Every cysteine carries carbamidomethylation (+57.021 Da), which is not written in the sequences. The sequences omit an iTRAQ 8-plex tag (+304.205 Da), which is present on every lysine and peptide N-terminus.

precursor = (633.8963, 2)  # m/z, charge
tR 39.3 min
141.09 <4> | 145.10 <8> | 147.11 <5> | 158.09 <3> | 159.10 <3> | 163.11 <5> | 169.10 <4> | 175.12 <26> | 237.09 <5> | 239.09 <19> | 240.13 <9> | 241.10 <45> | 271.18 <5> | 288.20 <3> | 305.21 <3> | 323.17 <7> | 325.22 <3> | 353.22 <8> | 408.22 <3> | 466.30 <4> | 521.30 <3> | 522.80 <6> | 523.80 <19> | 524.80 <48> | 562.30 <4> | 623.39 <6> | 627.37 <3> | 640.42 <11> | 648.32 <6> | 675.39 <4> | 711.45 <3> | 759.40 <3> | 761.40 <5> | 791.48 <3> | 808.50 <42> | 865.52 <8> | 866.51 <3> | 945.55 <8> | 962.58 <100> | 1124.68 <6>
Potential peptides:
1. PGPAPAALLR	0.99
PTMs: only the fixed ones
Formula: C51[13C]7H99N16[15N]O14
Calculated monoisotopic mass: 1265.7763 Da
Error: +1.4 ppm
Explained intensity: 32%
Bond coverage: 7 of 9
Protein: Palladin (PALLD, A0A452G6Q2)
Protein positions: 786-795
Measured neutral mass: 1265.778 Da
Ions assigned: 175.12 y1; 288.20 y2; 640.42 y6; 711.45 y7; 808.50 y8; 865.52 y9; 627.37 b4; 866.51 b7; 158.09 y1-NH3; 271.18 y2-NH3; 623.39 y6-NH3; 791.48 y8-NH3; 240.13 int APA; 323.17 int GPAP; 353.22 int PAAL; 408.22 int PAPAA; 466.30 int PAALL

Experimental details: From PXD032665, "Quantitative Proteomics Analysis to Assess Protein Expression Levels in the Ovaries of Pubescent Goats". The sample was prepared from Capra hircus. Sample conditions: strain: Anhui white goat; material: ovary; itraq mix: prepubertal and pubertal ovaries. Proteins were proteolysed with trypsin. Instrument: Q Exactive HF.